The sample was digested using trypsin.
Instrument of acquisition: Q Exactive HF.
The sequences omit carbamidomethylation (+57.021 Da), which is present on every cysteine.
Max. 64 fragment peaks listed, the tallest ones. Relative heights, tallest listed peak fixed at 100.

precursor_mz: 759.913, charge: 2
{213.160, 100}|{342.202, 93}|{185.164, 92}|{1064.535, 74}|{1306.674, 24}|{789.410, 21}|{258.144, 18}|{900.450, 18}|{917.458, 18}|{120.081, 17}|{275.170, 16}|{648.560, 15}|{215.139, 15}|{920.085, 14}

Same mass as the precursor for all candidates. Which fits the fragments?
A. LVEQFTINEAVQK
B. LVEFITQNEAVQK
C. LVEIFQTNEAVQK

Which one? C, LVEIFQTNEAVQK. The b and y ion matches total 4 for A, 5 for B and 7 for C.

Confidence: confident
Ion assignments:
imm F: 120.081
a2: 185.164
b2: 213.160
y2-NH3: 258.144
y2: 275.170
b3: 342.202
y7: 789.410
y8-NH3: 900.450
y8: 917.458
y9: 1064.535
y11: 1306.674